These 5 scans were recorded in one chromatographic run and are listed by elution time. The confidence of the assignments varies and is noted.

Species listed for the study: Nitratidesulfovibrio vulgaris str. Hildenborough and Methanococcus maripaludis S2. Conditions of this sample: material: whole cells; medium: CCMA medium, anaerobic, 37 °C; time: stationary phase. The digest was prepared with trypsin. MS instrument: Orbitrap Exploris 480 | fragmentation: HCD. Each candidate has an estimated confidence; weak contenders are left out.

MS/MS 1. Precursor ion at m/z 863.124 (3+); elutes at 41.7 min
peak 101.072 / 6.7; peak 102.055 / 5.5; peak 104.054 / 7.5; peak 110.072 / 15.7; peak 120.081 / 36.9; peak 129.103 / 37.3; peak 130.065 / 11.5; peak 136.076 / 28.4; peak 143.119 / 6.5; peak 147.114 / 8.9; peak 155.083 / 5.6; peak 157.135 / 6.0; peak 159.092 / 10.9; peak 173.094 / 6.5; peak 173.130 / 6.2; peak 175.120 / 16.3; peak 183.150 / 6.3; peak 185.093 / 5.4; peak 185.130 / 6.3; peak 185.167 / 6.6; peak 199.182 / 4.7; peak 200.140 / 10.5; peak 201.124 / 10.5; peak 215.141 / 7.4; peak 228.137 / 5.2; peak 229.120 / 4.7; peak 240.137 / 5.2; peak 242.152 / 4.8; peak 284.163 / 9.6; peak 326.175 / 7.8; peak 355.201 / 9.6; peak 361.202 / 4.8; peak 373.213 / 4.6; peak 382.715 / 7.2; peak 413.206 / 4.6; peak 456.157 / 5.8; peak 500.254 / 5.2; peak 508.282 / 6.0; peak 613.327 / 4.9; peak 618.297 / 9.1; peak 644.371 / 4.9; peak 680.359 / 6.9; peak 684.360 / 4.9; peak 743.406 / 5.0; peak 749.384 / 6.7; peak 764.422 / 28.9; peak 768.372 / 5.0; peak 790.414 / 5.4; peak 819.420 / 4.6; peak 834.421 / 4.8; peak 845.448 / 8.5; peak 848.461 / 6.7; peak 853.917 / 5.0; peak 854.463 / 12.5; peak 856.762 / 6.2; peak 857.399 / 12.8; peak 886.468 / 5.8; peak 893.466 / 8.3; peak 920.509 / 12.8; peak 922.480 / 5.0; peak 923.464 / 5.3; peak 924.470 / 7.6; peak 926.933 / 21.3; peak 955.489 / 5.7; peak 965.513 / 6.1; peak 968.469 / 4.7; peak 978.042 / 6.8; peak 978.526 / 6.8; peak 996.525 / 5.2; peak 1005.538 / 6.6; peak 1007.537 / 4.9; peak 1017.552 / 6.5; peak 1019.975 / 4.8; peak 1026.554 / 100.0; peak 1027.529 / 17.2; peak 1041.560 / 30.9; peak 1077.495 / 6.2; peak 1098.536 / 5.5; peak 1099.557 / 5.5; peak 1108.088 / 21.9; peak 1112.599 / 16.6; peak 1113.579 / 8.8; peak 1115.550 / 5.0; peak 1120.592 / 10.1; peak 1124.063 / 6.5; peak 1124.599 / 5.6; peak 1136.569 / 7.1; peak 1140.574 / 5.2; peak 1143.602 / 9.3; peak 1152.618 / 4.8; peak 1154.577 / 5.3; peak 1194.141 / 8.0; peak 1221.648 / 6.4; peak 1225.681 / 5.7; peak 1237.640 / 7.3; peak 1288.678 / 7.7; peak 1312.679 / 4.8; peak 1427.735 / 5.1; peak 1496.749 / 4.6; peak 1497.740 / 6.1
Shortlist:
  LSTAYPDISGLLLTGGLEPAANVHR with a sodium ion in place of a proton (+21.982 Da) (unlocalised): 0.40
What each peak is: 102.055 [immonium E], 110.072 [immonium H], 136.076 [immonium Y], 173.130 [a_2], 175.120 [y_1], 201.124 [b_2], 228.137 [internal GGL], 240.137 [internal PAA], 284.163 [b_3-H2O], 355.201 [b_4-H2O], 373.213 [b_4], 382.715 [y_7^2], 764.422 [y_7], 893.466 [y_8], 978.042 [y_19^2], 1017.552 [y_20-H2O^2], 1026.554 [y_20^2], 1099.557 [y_21-NH3^2], 1108.088 [y_21^2], 1120.592 [y_11], 1140.574 [b_11], 1143.602 [y_22^2], 1194.141 [y_23^2], 1221.648 [y_12], 1237.640 [y_24^2]

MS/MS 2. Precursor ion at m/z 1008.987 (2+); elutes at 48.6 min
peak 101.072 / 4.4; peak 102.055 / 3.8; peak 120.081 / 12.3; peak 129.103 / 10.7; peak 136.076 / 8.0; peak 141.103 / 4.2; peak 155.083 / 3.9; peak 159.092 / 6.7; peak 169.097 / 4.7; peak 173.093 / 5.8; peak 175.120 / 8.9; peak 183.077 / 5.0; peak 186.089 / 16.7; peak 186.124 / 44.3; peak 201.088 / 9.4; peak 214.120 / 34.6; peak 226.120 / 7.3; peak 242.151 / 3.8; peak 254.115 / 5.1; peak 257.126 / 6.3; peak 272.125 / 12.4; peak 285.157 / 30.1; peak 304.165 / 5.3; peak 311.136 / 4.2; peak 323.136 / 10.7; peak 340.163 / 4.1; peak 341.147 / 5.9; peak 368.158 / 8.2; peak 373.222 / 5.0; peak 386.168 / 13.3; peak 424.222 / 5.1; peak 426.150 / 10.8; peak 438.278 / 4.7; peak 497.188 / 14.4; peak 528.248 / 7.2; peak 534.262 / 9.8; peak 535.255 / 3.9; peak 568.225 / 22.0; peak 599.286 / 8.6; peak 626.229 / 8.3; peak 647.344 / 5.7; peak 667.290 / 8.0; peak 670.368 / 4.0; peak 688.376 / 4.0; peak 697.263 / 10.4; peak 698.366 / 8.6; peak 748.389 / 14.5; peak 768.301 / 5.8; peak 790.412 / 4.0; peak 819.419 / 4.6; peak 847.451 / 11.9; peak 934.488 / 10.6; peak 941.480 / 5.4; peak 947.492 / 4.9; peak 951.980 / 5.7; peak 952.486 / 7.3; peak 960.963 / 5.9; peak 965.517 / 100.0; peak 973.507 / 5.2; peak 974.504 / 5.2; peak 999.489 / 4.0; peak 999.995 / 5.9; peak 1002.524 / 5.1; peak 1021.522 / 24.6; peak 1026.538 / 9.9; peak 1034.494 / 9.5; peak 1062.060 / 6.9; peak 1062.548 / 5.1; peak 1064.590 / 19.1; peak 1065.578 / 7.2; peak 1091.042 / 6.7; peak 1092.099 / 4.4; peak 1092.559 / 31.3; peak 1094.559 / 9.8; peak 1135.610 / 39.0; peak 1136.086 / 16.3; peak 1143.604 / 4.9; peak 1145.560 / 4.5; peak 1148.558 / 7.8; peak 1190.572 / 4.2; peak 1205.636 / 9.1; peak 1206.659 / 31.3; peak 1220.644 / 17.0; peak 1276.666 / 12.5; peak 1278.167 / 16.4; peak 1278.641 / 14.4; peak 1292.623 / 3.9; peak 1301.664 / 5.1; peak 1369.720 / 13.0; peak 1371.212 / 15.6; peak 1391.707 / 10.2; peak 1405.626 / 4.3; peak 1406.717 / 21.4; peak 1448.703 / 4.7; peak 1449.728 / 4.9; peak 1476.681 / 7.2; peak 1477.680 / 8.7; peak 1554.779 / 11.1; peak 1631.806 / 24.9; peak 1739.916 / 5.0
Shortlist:
  Q[Deamidated]AGALVAESFAEFEDLYR: 0.25
What each peak is: 102.055 [a_1], 120.081 [immonium F], 136.076 [immonium Y], 173.093 [a_2], 175.120 [y_1], 183.077 [b_2-H2O], 201.088 [b_2], 311.136 [b_4-H2O], 424.222 [b_5-H2O], 999.995 [prec-H2O^2], 1405.626 [y_11], 1476.681 [y_12], 1477.680 [y_12 M+1]

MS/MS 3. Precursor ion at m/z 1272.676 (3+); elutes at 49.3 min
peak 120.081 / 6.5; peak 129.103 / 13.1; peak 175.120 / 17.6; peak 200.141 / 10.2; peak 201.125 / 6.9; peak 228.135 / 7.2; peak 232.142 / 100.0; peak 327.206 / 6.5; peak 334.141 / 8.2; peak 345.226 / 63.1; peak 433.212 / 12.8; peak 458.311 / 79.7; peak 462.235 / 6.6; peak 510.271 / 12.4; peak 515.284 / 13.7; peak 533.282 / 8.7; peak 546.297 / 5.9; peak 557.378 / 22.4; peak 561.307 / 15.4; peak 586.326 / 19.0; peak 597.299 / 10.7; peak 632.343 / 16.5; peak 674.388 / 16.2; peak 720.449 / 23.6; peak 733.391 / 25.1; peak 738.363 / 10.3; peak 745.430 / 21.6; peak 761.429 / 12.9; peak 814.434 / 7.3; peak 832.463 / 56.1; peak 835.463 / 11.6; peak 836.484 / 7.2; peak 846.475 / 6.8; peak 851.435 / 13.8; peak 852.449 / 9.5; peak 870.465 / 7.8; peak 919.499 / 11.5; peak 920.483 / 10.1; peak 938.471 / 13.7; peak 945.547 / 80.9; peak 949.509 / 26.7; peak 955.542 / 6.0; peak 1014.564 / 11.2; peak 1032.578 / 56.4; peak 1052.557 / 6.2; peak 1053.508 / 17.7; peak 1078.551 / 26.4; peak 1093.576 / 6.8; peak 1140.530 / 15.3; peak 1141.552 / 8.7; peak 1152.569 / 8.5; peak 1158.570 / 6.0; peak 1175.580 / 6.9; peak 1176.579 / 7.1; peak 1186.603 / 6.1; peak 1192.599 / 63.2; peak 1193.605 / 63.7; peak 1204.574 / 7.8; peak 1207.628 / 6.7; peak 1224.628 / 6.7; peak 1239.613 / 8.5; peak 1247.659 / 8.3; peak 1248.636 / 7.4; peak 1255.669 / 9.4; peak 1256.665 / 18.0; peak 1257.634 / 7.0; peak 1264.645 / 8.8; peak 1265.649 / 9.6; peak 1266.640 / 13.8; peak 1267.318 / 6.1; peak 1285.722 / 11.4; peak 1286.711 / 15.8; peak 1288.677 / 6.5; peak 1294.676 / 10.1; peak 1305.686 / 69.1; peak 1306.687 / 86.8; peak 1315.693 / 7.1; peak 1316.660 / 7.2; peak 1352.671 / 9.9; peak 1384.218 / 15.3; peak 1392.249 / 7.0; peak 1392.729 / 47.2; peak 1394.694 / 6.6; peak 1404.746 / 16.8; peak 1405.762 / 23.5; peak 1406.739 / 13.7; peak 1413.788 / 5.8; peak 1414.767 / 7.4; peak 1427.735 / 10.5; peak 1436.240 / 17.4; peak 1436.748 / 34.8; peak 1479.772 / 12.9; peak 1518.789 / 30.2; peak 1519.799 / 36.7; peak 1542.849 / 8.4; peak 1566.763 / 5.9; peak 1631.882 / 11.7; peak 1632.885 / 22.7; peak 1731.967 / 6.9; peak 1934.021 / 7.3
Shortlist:
  SIAKDAFVISPGVGAQGGNLSDVLNVLNENDYVIIGR as its M+1 isotope: 0.30
  SIAKDAFVISPGVGAQGGN[Deamidated]LSDVLNVLNENDYVIIGR: 0.20
  SIAKDAFVISPGVGAQ[Deamidated]GGNLSDVLNVLNENDYVIIGR: 0.20
  SIAKDAFVISPGVGAQGGNLSDVLN[Deamidated]VLNENDYVIIGR: 0.15
What each peak is for the leading candidate: 120.081 [immonium F], 175.120 [y_1], 200.141 [internal AK], 201.125 [b_2], 228.135 [internal NL], 232.142 [y_2], 327.206 [internal VLN], 334.141 [internal DAF], 345.226 [y_3], 433.212 [internal DAFV], 458.311 [y_4], 462.235 [internal KDAF], 510.271 [internal PGVGAQ], 515.284 [b_5], 557.378 [y_5], 586.326 [b_6], 720.449 [y_6], 733.391 [b_7], 832.463 [b_8], 835.463 [y_7], 945.547 [b_9], 949.509 [y_8], 1014.564 [b_10-H2O], 1032.578 [b_10], 1078.551 [y_9], 1175.580 [y_10-NH3], 1176.579 [y_10-NH3 M+1], 1192.599 [y_10], 1193.605 [y_10 M+1], 1255.669 [b_26^2], 1256.665 [y_24-H2O^2], 1265.649 [y_24^2], 1285.722 [b_13], 1288.677 [y_11-NH3], 1305.686 [y_11], 1306.687 [y_25-NH3^2], 1404.746 [y_12], 1413.788 [b_15], 1518.789 [y_13], 1519.799 [y_13 M+1], 1631.882 [y_14], 1632.885 [y_14 M+1]

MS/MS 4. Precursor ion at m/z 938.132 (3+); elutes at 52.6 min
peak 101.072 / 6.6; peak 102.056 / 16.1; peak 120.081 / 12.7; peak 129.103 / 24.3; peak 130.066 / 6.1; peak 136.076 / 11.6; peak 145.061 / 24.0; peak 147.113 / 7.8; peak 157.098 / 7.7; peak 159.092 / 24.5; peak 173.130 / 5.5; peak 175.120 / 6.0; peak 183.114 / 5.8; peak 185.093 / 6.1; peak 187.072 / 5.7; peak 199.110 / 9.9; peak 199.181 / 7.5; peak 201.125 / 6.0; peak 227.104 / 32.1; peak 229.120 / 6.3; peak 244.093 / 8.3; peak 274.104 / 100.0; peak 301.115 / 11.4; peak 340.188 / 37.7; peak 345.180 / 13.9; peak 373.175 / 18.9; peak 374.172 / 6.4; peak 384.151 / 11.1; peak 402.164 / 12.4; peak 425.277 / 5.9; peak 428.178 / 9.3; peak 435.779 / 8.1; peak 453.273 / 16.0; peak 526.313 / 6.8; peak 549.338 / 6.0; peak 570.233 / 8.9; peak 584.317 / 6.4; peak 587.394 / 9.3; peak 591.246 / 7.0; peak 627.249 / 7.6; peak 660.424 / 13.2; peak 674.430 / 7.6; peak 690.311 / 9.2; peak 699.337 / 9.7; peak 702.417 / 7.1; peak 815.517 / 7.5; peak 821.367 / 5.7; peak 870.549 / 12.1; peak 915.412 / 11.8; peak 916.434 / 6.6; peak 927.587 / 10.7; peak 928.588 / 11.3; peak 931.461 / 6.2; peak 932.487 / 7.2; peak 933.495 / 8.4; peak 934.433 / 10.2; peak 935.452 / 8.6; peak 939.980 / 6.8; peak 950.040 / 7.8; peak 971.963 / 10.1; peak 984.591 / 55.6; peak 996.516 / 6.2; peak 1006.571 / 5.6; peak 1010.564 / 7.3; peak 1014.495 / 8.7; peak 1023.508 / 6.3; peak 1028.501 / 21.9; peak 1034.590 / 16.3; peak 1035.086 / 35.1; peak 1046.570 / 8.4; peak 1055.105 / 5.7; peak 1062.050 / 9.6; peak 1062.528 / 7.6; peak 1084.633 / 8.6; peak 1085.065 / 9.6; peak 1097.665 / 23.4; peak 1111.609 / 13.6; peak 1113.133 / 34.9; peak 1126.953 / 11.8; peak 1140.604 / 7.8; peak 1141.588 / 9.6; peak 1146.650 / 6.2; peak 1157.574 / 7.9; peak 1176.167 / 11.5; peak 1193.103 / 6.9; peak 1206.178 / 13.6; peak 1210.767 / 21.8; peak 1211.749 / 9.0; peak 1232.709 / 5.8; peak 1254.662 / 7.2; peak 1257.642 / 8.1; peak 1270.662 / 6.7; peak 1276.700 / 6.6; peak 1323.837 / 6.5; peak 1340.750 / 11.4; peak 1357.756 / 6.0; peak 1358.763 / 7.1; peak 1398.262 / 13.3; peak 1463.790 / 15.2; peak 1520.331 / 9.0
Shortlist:
  SPDGAYVMISWEEAEAM[Oxidation]LLDGLKAAK as its M+1 isotope: 0.85
What each peak is: 102.056 [immonium E], 129.103 [y_1-H2O], 136.076 [immonium Y], 147.113 [y_1], 157.098 [a_2], 159.092 [immonium W], 185.093 [b_2], 201.125 [y_2-NH3], 428.178 [b_5], 587.394 [y_6], 591.246 [b_6], 690.311 [b_7], 702.417 [y_7], 916.434 [b_9-H2O], 928.588 [y_9], 934.433 [b_9], 1146.650 [y_11]

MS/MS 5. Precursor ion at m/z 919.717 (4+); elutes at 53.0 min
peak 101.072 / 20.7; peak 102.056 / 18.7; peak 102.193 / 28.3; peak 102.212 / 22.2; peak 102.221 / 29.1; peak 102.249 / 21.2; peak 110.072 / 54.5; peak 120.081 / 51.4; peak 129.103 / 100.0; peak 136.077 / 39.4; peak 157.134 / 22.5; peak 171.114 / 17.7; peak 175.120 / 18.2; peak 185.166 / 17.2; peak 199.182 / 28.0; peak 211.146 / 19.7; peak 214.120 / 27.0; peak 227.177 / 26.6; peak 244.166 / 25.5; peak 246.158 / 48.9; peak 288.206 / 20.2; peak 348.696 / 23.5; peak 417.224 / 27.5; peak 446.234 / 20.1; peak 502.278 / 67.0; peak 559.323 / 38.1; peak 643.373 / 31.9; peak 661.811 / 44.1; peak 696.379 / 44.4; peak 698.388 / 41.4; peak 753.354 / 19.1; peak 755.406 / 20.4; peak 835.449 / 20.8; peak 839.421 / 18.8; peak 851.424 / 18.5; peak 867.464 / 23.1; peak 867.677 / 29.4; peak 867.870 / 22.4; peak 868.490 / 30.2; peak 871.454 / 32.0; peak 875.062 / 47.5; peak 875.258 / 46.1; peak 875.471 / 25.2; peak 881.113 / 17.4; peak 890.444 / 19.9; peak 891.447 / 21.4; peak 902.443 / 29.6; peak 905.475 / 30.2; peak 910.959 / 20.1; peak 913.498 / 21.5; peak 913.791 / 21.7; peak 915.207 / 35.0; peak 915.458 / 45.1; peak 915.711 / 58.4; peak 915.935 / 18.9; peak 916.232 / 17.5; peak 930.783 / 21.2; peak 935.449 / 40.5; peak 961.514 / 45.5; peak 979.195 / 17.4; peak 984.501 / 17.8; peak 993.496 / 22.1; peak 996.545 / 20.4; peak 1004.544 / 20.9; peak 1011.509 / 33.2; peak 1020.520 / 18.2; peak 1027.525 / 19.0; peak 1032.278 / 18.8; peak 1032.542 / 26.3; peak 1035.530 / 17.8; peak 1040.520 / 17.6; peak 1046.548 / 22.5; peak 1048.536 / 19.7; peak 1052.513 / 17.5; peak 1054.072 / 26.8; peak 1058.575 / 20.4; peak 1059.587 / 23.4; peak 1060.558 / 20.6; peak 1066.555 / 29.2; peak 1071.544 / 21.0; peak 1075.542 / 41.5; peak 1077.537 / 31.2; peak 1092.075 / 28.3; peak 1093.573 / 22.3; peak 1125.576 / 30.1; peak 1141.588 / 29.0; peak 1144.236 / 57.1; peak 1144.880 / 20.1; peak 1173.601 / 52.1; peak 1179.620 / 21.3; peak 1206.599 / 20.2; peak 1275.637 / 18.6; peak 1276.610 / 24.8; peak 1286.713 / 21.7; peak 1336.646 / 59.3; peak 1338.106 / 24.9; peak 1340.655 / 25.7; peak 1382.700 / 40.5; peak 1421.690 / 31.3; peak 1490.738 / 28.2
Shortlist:
  ALERLDGLQEGDEVEEIVERFEDVAHHLAEAR as its M+1 isotope: 0.90
What each peak is: 101.072 [immonium Q], 102.056 [immonium E], 110.072 [immonium H], 120.081 [immonium F], 157.134 [a_2], 175.120 [y_1], 246.158 [y_2], 348.696 [y_6^2], 417.224 [y_7^2], 446.234 [y_4], 502.278 [y_9^2], 559.323 [y_5], 696.379 [y_6], 698.388 [b_6], 755.406 [b_7], 868.490 [b_8], 915.207 [prec-NH3^4], 915.458 [prec-NH3^4 M+1], 915.711 [prec-NH3^4 M+2], 996.545 [b_9], 1075.542 [y_18^2], 1125.576 [b_10], 1275.637 [y_22^2], 1336.646 [b_23^2], 1421.690 [b_25^2]